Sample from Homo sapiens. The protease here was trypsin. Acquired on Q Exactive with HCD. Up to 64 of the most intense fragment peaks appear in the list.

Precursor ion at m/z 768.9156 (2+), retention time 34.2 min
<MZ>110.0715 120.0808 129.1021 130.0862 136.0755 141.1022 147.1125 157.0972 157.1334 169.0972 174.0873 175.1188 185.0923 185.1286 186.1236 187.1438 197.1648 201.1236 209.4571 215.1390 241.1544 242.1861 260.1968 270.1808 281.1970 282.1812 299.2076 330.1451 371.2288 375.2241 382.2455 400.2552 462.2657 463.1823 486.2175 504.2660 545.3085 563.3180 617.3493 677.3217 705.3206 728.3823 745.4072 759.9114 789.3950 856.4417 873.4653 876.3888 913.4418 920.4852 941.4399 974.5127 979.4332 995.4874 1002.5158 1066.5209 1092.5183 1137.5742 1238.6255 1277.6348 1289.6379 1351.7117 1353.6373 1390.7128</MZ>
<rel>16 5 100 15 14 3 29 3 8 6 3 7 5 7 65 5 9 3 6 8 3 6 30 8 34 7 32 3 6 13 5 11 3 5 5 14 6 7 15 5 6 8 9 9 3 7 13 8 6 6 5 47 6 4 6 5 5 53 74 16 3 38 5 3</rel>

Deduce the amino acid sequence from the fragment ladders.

Converting the precursor at m/z 768.9156 (2+) to neutral mass gives 1535.817 Da.

y-ion series, C-terminus onward, starting at 19.018 (water plus a proton):
y1 147.1125: +128.0947 = K
y2 260.1968: +113.0843 = L/I
y3 375.2241: +115.0273 = D
y4 504.2660: +129.0419 = E
y5 617.3493: +113.0833 = L/I
y6 745.4072: +128.0579 = Q
y7 873.4653: +128.0581 = Q
y8 974.5127: +101.0474 = T
y9 1137.5742: +163.0615 = Y
y10 1238.6255: +101.0513 = T
y11 1351.7117: +113.0862 = L/I
End of the y ladder to MH+: 185.11 = a gap consistent with G + K

b series, read from the N-terminus, beginning at a proton (1.007):
b2 186.1236: +185.1163 = a gap consistent with G + K
b3 299.2076: +113.0840 = L/I
b4 400.2552: +101.0476 = T
b5 563.3180: +163.0628 = Y
b? 920.4852: +357.1672 = a gap that this step does not resolve
b? 1277.6348: +357.1496 = a gap that this step does not resolve
b? 1390.7128: +113.0780 = L/I
Delta (MH+ - H2O - last b): 128.10 = K

So far the sequence reads {185.1163}LTYTQQLEDLK, with masses in place of the unread parts. I and L are not distinguished.

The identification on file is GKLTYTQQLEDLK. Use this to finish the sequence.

Gap 185.1163 -> GK (185.116)
Peptide mass: 1535.820 Da (calculated).

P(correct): 99%
Peak identities: 129.10 -> y1-H2O, 130.09 -> y1-NH3, 136.08 -> Imm-Y, 147.11 -> y1, 169.10 -> b2-NH3, 186.12 -> b2, 187.14 -> internal LT-CO, 215.14 -> internal LT, 242.19 -> y2-H2O, 260.20 -> y2, 281.20 -> b3-H2O, 282.18 -> b3-NH3, 299.21 -> b3, 375.22 -> y3, 382.25 -> b4-H2O, 400.26 -> b4, 486.22 -> internal QLED, 504.27 -> y4, 545.31 -> b5-H2O, 563.32 -> b5, 617.35 -> y5, 728.38 -> y6-NH3, 745.41 -> y6, 759.91 -> precursor-H2O(2+), 856.44 -> y7-NH3, 873.47 -> y7, 920.49 -> b8, 974.51 -> y8, 1137.57 -> y9, 1238.63 -> y10, 1277.63 -> b11, 1351.71 -> y11, 1390.71 -> b12